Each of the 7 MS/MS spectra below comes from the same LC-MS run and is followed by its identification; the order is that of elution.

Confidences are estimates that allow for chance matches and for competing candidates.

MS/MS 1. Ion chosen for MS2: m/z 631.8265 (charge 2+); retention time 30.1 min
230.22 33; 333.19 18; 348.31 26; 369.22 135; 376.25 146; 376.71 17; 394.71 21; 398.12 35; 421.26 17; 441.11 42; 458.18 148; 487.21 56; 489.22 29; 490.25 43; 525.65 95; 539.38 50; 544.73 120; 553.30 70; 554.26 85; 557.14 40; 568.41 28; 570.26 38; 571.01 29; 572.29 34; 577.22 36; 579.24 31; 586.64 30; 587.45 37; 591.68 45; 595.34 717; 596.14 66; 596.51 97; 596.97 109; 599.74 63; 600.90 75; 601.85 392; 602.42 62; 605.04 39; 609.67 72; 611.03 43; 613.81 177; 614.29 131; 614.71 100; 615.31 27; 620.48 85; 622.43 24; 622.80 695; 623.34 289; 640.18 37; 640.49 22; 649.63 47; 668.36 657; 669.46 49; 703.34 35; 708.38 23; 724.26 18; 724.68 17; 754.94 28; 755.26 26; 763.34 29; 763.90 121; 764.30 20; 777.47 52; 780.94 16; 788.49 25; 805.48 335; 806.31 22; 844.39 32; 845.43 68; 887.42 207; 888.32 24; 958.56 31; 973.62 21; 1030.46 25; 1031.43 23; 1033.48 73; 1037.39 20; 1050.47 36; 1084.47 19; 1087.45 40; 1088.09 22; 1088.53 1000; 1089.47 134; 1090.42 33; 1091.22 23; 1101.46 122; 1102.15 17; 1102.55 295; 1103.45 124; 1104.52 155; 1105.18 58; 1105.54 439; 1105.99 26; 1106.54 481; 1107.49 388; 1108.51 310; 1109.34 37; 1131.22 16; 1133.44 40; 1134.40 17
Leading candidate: (tmtpro)-AYEHPADR
Confidence: 0.99
Competing matches: none
Stretches of unproven order: P5-A6
Ion assignments:
y(4)+: 458.18
y(5)+: 595.34
y(7)+: 887.42
b(1)+: 376.25
b(2)+: 539.38
b(3)+: 668.36
b(4)+: 805.48
b(6)+: 973.62
b(7)+: 1088.53
b(7)++: 544.73
y(5)-H2O+: 577.22
a(1)+: 348.31
a(4)+: 777.47
p-H2O++: 622.80
y(5)+ isotope: 596.14
b(3)+ isotope: 669.46
b(4)+ isotope: 806.31
y(7)+ isotope: 888.32
b(7)+ isotope: 1089.47

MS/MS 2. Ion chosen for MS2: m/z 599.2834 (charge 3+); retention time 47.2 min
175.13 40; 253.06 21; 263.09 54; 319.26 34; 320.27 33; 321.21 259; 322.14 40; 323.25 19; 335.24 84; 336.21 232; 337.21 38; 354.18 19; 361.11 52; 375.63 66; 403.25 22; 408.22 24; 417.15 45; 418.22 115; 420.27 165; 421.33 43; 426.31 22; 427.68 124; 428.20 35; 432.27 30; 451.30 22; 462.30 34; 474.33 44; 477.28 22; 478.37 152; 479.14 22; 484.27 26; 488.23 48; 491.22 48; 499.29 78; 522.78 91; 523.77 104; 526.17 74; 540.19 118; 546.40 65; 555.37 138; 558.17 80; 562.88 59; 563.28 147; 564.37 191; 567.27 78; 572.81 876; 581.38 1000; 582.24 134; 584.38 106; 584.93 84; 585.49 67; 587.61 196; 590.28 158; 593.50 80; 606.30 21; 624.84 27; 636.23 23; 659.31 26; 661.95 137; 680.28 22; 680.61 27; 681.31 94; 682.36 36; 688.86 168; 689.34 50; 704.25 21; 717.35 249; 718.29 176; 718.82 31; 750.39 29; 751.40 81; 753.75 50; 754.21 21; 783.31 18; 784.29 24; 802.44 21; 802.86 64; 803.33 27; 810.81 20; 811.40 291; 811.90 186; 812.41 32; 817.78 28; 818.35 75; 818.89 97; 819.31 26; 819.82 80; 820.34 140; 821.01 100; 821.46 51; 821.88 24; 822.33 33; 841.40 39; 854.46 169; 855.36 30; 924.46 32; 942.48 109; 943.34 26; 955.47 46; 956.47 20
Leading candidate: (tmtpro)-DFNC(cam)THDQLADR
Confidence: 0.99
Competing matches: none
Stretches of unproven order: D7-Q8, A10-D11
Ion assignments:
y(1)+: 175.13
y(3)+: 361.11
y(4)+: 474.33
y(6)+: 717.35
y(7)+: 854.46
y(7)++: 427.68
y(8)+: 955.47
y(8)++: 478.37
y(9)++: 558.17
y(11)++: 688.86
b(1)+: 420.27
b(2)+: 567.27
b(3)+: 681.31
b(4)+: 841.40
b(5)+: 942.48
b(6)++: 540.19
b(8)++: 661.95
b(11)++: 811.40
y(5)-H2O+: 584.38
b(1)+ isotope: 421.33
b(3)+ isotope: 682.36
y(7)+ isotope: 855.36
b(5)+ isotope: 943.34
y(8)+ isotope: 956.47

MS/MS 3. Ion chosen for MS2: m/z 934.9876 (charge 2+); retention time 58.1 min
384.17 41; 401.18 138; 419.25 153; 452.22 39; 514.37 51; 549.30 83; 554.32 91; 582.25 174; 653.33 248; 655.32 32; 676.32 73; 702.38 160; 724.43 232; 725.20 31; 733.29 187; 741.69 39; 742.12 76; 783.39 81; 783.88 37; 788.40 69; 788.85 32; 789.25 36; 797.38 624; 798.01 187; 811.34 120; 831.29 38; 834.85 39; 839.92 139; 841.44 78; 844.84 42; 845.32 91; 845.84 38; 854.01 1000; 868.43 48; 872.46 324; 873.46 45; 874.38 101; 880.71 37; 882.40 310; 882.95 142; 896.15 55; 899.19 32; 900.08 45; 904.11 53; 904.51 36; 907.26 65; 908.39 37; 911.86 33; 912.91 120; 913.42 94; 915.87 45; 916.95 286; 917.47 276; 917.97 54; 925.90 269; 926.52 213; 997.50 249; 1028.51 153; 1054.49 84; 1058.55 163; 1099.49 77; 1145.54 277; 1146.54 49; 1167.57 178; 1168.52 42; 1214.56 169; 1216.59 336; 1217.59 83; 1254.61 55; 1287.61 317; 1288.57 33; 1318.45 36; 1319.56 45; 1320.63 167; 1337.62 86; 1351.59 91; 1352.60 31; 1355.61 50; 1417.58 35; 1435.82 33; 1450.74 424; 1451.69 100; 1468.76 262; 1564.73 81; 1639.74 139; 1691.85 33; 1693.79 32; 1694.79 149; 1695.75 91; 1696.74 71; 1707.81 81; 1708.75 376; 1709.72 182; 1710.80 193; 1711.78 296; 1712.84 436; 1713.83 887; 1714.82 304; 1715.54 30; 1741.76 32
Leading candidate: (tmtpro)-NYAASGEGISTLPER
Confidence: 0.99
Competing matches: none
Stretches of unproven order: P13-E14
Ion assignments:
y(3)+: 401.18
y(4)+: 514.37
y(6)+: 702.38
y(8)+: 872.46
y(10)+: 1058.55
y(11)+: 1145.54
y(12)+: 1216.59
y(13)+: 1287.61
y(14)+: 1450.74
b(1)+: 419.25
b(2)+: 582.25
b(3)+: 653.33
b(4)+: 724.43
b(5)+: 811.34
b(6)+: 868.43
b(7)+: 997.50
b(8)+: 1054.49
b(9)+: 1167.57
b(10)+: 1254.61
b(11)+: 1355.61
b(12)+: 1468.76
b(14)+: 1694.79
y(3)-NH3+: 384.17
b(11)-H2O+: 1337.62
a(2)+: 554.32
a(5)+: 783.39
p-H2O++: 925.90
y(8)+ isotope: 873.46
y(11)+ isotope: 1146.54
b(9)+ isotope: 1168.52
y(12)+ isotope: 1217.59
y(13)+ isotope: 1288.57
b(14)+ isotope: 1695.75

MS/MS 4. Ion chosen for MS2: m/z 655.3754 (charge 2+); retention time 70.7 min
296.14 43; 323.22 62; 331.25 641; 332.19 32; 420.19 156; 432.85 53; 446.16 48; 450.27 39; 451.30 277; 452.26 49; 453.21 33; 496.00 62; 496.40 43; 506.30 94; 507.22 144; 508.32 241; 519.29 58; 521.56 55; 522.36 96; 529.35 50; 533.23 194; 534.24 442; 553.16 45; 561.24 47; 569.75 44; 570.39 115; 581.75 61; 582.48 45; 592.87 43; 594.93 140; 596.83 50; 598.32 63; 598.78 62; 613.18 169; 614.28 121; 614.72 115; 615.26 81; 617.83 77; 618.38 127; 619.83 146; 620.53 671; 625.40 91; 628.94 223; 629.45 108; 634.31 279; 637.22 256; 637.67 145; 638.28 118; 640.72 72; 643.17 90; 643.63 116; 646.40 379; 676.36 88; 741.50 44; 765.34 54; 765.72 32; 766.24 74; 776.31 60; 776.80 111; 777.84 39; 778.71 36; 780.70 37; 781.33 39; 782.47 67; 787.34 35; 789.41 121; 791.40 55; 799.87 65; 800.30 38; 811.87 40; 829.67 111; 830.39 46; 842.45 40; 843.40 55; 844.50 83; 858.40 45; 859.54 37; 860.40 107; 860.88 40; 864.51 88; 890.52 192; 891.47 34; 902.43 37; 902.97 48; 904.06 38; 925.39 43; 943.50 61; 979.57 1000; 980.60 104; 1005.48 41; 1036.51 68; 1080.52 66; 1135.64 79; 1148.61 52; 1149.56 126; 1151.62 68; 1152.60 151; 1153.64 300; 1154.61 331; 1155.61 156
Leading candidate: (tmtpro)-DVVFVDGVR
Confidence: 0.99
Competing matches: none
Stretches of unproven order: F4-V5
Ion assignments:
y(3)+: 331.25
y(4)+: 446.16
y(7)+: 791.40
y(8)+: 890.52
b(1)+: 420.19
b(2)+: 519.29
b(3)+: 618.38
b(5)+: 864.51
b(6)+: 979.57
b(7)+: 1036.51
b(8)+: 1135.64
p-H2O++: 646.40
y(8)+ isotope: 891.47
b(6)+ isotope: 980.60

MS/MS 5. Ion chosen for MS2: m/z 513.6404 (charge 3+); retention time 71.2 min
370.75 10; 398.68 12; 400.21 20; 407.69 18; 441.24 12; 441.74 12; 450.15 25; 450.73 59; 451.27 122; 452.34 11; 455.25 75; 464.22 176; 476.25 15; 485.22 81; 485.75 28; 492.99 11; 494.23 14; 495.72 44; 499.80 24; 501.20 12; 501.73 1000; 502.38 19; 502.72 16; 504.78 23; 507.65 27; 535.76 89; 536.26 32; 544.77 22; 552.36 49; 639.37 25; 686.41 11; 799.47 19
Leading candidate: (tmtpro)-AYFLTSTK(tmtpro)
Confidence: 0.90
Competing matches: none
Stretches of unproven order: A1-L4
Ion assignments:
y(1)+: 451.27
y(2)+: 552.36
y(3)+: 639.37
b(4)++: 400.21
b(5)++: 450.73
b(7)++: 544.77
b(6)-H2O++: 485.22
b(7)-H2O++: 535.76
y(1)+ isotope: 452.34

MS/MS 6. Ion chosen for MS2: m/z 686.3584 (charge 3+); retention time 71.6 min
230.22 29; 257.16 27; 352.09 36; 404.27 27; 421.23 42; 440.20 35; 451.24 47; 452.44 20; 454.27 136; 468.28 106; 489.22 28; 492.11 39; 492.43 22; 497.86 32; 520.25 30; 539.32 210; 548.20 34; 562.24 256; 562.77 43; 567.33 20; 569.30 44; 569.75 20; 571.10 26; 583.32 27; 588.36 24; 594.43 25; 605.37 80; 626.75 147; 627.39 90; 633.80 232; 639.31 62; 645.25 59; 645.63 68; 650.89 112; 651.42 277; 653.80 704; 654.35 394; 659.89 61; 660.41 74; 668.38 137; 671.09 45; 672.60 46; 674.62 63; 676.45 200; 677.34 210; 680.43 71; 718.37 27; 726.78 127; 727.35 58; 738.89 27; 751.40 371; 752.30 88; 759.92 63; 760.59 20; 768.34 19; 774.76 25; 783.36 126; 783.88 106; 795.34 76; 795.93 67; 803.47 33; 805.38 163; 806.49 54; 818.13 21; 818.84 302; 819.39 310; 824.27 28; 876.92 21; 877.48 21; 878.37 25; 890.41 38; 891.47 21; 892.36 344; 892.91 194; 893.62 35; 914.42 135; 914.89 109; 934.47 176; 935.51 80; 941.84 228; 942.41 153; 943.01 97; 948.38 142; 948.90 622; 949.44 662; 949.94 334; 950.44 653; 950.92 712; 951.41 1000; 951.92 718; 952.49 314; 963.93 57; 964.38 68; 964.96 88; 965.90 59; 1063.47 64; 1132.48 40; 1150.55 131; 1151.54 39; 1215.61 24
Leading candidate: (tmtpro)-YAPDRSEEEALAFVR
Confidence: 0.99
Competing matches: none
Stretches of unproven order: P3-D4
Ion assignments:
y(3)+: 421.23
y(4)+: 492.43
y(5)+: 605.37
y(6)+: 676.45
y(7)+: 805.38
y(8)+: 934.47
y(9)+: 1063.47
y(10)+: 1150.55
y(11)++: 653.80
y(13)++: 759.92
b(1)+: 468.28
b(2)+: 539.32
b(4)+: 751.40
b(5)++: 454.27
b(7)++: 562.24
b(8)++: 626.75
b(10)++: 726.78
b(11)++: 783.36
b(12)++: 819.39
b(13)++: 892.36
b(14)++: 941.84
y(2)-NH3+: 257.16
y(3)-NH3+: 404.27
y(5)-NH3+: 588.36
b(4)+ isotope: 752.30
y(7)+ isotope: 806.49
y(8)+ isotope: 935.51
y(10)+ isotope: 1151.54

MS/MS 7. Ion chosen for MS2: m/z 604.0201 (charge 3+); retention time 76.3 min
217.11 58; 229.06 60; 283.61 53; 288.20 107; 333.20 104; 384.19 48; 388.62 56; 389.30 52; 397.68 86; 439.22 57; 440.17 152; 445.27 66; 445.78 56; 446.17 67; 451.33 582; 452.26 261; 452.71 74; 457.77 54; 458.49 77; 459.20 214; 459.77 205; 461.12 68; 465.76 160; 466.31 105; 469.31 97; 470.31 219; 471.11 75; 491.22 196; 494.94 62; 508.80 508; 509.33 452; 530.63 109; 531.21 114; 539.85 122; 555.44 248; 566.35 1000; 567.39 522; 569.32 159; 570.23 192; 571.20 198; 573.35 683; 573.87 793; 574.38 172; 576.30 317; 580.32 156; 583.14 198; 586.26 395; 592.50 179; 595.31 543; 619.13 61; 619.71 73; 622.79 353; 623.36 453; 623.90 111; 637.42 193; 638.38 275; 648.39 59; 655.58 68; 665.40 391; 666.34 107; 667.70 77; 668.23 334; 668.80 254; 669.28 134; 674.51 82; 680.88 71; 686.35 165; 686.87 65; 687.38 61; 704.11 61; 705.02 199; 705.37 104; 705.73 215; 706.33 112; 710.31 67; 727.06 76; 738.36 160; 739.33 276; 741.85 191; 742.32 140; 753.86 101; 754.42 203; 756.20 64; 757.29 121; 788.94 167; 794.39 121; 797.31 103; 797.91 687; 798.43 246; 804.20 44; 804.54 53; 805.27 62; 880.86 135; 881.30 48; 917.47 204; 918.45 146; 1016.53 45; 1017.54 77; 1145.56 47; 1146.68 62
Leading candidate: (tmtpro)-VAVDDIVEVDK(tmtpro)
Confidence: 0.99
Competing matches: none
Stretches of unproven order: none
Ion assignments:
y(1)+: 451.33
y(2)+: 566.35
y(3)+: 665.40
y(3)++: 333.20
y(4)+: 794.39
y(8)++: 619.13
y(9)++: 668.23
y(10)++: 704.11
b(5)+: 804.54
b(6)+: 917.47
b(6)++: 459.20
b(7)+: 1016.53
b(7)++: 508.80
b(8)+: 1145.56
b(8)++: 573.35
b(9)++: 622.79
y(3)-NH3+: 648.39
y(3)+ isotope: 666.34
b(6)+ isotope: 918.45

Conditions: The sample analysed here came from Streptomyces formicae. Digestion of the proteins employed trypsin. Instrument used: Orbitrap Eclipse. Fragmentation used: CID. Fragments were measured at unit resolution, so match them within 0.5 m/z.